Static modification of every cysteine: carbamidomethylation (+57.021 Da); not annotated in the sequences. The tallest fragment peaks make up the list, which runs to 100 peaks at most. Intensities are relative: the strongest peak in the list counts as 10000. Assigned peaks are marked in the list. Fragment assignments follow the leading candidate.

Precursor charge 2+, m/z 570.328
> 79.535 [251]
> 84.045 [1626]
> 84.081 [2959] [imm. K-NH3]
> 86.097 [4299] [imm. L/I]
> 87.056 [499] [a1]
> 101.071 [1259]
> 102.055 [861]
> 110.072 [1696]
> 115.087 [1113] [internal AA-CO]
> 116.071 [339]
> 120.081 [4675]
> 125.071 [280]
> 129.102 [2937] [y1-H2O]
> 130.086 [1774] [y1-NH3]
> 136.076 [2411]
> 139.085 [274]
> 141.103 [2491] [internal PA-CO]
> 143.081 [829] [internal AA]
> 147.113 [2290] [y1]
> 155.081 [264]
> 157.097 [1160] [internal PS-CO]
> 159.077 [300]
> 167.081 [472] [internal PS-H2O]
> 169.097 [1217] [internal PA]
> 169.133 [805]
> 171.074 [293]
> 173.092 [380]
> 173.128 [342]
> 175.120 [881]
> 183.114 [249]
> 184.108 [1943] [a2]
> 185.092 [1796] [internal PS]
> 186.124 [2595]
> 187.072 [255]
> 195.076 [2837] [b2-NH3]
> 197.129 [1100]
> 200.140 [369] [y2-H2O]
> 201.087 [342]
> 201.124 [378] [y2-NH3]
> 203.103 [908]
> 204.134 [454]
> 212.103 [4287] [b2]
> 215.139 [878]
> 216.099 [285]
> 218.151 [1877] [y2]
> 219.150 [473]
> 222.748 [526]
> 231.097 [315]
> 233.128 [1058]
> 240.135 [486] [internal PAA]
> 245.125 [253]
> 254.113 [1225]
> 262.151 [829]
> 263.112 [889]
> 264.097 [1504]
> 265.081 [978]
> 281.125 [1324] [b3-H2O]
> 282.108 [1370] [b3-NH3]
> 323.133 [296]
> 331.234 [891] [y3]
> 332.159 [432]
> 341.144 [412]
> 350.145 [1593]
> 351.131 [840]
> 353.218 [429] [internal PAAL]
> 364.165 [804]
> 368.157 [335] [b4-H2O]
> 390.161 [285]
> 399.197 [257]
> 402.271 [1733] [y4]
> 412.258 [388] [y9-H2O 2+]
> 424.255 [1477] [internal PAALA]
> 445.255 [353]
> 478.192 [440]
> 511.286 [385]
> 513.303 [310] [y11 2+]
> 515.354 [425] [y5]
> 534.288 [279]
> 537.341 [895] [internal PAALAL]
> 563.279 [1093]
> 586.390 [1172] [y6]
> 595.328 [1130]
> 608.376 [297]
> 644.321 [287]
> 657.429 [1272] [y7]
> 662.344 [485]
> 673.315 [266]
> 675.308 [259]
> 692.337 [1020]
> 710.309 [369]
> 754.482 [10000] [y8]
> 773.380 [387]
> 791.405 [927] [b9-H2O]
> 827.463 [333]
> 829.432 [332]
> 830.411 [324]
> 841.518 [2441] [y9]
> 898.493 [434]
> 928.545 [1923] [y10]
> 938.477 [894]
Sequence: NPSSPAALALAK
Conf.: 90%
Formula: C50H86N14O16
Monoisotopic mass: 1138.6346 Da
Backbone bonds with an ion: 11 of 11
Order not shown by the fragments: none

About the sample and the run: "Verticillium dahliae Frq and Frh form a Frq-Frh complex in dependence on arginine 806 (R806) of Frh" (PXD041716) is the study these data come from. The sample analysed here came from Verticillium dahliae JR2. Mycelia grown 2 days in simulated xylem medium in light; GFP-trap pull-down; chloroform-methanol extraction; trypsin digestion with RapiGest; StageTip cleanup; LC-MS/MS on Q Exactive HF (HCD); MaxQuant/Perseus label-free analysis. Conditions of this sample: strain: JR2; material: mycelium; medium: simulated xylem medium; time: 2 days; extract: GFP pull-down eluate. Cleaved with trypsin. Acquisition was done on Q Exactive HF. Note that fragments of known charge are reported as if singly charged.